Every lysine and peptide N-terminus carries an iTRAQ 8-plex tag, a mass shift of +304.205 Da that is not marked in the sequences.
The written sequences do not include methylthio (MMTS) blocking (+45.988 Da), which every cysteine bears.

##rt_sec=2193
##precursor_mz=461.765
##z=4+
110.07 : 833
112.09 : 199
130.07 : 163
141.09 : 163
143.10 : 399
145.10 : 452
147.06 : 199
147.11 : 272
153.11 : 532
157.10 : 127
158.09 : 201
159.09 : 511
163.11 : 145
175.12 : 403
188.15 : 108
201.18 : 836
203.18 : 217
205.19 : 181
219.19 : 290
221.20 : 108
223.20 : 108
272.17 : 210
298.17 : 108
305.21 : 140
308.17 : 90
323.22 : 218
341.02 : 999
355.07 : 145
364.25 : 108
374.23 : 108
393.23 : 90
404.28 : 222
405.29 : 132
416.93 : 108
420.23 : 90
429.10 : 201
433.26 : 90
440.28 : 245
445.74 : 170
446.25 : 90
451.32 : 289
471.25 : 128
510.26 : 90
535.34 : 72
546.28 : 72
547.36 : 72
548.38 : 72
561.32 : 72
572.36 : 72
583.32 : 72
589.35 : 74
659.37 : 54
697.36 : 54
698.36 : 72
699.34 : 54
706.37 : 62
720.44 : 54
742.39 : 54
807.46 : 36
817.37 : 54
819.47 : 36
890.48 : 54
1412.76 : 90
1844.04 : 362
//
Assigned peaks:
- 451.32: y1 +K
- 706.37: y8++
- 433.26: b1 +Q
- 890.48: b4 +RWD
- 445.74: b4++
- 510.26: b5++ +E
- 697.36: b8++ +AFR
- 572.36: b2-NH3
- 159.09: imm. W
Sequences that fit:
1) QRWDEAFRK - 0.90
Intensity explained: 11%; Backbone bonds with an ion: 4 of 8; From protein: DNA repair nuclease/redox regulator APEX1 (APEX1, P27695); Species: Homo sapiens; Order not fixed by the main ion series: R2-D4, A6-R8

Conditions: Derived from Homo sapiens. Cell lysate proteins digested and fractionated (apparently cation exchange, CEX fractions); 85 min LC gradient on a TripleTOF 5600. The sample: strain: Calu-3; material: cells. Digest: trypsin. Data acquired on TripleTOF 5600.